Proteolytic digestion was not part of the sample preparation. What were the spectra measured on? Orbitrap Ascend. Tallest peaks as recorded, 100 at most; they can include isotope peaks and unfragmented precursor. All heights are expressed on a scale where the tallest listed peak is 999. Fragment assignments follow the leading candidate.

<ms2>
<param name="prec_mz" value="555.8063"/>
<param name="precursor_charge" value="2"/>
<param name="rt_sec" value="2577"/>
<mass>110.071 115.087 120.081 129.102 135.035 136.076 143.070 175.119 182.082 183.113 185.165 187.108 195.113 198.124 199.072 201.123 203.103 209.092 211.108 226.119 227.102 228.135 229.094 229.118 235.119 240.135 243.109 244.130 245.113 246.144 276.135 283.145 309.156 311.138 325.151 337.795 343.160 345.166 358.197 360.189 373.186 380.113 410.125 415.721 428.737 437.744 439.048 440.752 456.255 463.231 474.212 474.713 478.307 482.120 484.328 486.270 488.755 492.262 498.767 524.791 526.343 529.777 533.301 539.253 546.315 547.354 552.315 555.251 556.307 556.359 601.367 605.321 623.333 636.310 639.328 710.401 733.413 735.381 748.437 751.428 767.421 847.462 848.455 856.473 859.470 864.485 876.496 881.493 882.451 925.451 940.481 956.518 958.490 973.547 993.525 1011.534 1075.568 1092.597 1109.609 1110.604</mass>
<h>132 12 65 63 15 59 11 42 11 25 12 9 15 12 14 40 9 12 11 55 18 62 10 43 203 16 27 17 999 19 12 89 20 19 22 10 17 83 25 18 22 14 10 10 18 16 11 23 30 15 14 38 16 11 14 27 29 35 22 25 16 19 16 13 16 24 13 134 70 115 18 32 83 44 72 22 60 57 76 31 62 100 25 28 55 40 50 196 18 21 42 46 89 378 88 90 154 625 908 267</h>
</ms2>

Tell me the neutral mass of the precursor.
Subtract 1.00728 from the m/z and multiply the result by 2: 1109.598 Da.

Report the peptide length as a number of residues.
Residues: 9.

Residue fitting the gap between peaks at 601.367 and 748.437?
A residue mass of 147.068, that of phenylalanine (F), matches the observed gap of 147.070.

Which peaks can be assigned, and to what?
ion	m/z
immonium H	110.071
immonium F	120.081
y2-H2O	228.135
y2-NH3	229.118
b2	235.119
y2	246.144
y3-NH3	343.160
b3-H2O	345.166
y3	360.189
internal PQF	373.186
internal PQFL	486.270
b8-NH3^2	488.755
y5	601.367
b5-H2O	605.321
b5	623.333
b6-H2O	733.413
y6	748.437
b6	751.428
b7-H2O	847.462
y7-NH3	859.470
y7	876.496
y8-NH3	956.518
y8	973.547
b8	993.525
prec	1110.604

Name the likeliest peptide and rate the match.
HPQFLKNQV 99%